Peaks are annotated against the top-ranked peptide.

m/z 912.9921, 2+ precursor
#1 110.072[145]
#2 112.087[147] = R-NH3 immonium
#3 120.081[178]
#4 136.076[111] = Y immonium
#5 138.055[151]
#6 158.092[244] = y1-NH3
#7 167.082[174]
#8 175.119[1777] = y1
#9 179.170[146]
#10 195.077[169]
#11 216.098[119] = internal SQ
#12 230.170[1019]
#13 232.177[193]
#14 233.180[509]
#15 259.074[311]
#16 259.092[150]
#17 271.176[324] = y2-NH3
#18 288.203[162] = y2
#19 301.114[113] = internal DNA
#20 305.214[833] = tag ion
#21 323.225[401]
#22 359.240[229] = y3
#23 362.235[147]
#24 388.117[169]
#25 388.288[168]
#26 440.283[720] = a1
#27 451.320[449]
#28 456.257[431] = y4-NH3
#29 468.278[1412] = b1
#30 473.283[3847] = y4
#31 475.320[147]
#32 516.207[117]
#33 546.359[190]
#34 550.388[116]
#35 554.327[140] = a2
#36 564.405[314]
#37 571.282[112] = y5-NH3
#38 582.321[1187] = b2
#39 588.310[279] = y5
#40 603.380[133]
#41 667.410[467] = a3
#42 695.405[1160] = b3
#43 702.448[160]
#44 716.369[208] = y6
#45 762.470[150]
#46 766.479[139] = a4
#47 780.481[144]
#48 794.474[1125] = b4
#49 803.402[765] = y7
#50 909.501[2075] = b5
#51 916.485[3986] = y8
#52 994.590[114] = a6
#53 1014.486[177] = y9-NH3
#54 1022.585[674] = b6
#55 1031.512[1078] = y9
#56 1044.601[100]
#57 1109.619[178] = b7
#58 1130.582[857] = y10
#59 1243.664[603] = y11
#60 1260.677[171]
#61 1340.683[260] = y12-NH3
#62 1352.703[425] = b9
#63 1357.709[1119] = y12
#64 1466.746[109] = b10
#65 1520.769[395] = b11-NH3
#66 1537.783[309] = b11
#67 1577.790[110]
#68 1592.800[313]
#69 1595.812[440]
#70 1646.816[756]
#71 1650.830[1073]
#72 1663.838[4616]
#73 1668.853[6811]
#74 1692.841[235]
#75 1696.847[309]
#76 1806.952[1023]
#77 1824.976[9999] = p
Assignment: [TMTpro]-YNLVDISQDNALR
Conf.: 0.99
Calculated monoisotopic mass: 1823.9702 Da | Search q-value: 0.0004

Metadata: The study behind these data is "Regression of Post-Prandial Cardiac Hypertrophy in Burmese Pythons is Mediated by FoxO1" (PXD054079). Derived from Python bivittatus. Recorded for this sample: material: heart ventricle tissue; mixed: pooled feeding timepoints (TMT multiplex). Digestion was done with trypsin. Note that the instrument was Q Exactive HF-X. Processing: isotope clusters collapsed and converted to charge 1; other peaks left as measured.